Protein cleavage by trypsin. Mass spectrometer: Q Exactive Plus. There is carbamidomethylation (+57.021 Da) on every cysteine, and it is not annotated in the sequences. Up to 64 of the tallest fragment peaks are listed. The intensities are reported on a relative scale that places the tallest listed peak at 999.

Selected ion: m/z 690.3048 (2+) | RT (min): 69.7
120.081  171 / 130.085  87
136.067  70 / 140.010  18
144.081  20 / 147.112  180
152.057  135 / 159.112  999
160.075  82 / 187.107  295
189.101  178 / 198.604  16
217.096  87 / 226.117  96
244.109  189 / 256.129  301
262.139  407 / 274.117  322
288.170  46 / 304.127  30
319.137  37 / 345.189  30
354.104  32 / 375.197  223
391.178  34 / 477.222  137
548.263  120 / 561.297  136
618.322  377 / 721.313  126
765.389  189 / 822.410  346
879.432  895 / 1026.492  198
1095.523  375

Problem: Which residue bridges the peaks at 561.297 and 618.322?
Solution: Gap 57.025: glycine (G), residue mass 57.021.

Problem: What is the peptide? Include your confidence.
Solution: SVS(ph)FGGFGWIDK, 0.99

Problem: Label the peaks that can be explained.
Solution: 120.081 [Imm-F], 130.085 [y1-NH3], 147.112 [y1], 159.112 [a2], 187.107 [b2], 244.109 [internal GW], 256.129 [b3-H3PO4], 262.139 [y2], 319.137 [internal GGFG], 354.104 [b3], 391.178 [internal FGW], 548.263 [y10-H3PO4++], 561.297 [y4], 618.322 [y5], 765.389 [y6], 822.410 [y7], 879.432 [y8], 1026.492 [y9], 1095.523 [y10-H3PO4]

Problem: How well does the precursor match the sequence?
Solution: With a calculated m/z of 690.3052, the error comes to -0.6 ppm.

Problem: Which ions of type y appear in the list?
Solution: y1, y2, y4, y5, y6, y7, y8 and y9.

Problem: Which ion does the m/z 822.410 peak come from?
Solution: The ion y7 gives the peak at m/z 822.410; it corresponds to the last 7 residues (GFGWIDK), charge 1+.